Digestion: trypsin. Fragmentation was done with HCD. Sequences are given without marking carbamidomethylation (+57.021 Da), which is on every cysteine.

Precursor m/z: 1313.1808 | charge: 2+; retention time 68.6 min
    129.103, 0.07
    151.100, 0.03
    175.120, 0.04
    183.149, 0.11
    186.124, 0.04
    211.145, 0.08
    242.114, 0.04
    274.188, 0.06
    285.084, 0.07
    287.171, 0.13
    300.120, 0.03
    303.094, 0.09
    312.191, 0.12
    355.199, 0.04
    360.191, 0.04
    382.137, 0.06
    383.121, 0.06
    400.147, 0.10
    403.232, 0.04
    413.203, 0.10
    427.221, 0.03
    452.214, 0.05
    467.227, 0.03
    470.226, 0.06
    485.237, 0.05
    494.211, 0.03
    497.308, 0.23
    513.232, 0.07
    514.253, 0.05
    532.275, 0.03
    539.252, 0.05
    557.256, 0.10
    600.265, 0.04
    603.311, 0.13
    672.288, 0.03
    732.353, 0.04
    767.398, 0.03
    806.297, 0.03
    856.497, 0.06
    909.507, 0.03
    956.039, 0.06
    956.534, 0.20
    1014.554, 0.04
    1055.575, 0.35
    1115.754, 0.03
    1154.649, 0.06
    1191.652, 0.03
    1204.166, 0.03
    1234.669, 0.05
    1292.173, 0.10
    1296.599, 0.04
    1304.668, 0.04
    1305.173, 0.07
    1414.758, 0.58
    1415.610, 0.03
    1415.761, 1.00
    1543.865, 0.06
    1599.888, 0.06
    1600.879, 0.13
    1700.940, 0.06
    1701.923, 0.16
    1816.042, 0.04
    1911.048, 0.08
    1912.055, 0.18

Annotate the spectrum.
y12 isotope (1415.761), y12 (1414.758), y9 (1055.575), int(PITGK) (497.308), int(TGK) (287.171), y5 (603.311), int(PIT) (312.191), b4 (400.147), int(PLSD) (413.203), b3 (303.094), y17 (1911.048), b5 (513.232), b3-H2O (285.084), p-NH3++ isotope (1305.173), y10 (1154.649), y2 (274.188), y14 (1599.888), b4-H2O (382.137), y17++ (956.039), y15 (1700.940), a5 (485.237), y6 (732.353), int(PYV) (360.191), int(SGPL) (355.199), y1 (175.120), int(SGP) (242.114), p-NH3++ (1304.668), y3 (403.232), b6 (600.265), int(DPIT) (427.221), y4 (532.275), int(SDP) (300.120)

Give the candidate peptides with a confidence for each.
(carb)-DSGPLSDPITGKPYVPLLEAEEVR (0.99)

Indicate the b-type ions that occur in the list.
b3, b4, b5 and b6.